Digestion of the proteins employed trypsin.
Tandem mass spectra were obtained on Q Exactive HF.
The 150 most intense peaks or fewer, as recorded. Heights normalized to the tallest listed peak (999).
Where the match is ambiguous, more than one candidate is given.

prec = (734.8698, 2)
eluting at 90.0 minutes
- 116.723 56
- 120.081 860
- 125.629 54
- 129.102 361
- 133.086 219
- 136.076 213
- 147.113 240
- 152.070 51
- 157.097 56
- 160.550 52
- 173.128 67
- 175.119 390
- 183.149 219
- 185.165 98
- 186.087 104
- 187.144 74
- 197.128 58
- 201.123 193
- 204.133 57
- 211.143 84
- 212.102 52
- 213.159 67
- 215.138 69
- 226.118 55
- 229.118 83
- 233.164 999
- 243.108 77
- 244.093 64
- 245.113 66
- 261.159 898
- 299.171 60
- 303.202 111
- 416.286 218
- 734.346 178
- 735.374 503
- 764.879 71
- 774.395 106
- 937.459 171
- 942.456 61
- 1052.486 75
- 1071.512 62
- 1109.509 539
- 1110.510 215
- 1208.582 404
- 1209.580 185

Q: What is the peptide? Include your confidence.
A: FLVGDYNEDIGVK
Confidence: 99%
Other contenders: none in contention

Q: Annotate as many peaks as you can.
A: 120.081 imm. F, 129.102 y1-H2O+, 136.076 imm. Y, 147.113 y1+, 157.097 VG internal, 185.165 LV-CO internal, 201.123 DI-CO internal, 213.159 LV internal, 229.118 DI internal, 233.164 a2+, 244.093 NE internal, 261.159 b2+, 303.202 y3+, 416.286 y4+, 774.395 y7+, 937.459 y8+, 1052.486 y9+, 1109.509 y10+, 1110.510 y10+ iso1, 1208.582 y11+, 1209.580 y11+ iso1

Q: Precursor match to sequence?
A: Since the calculated m/z is 734.8696, the error works out to +0.3 ppm.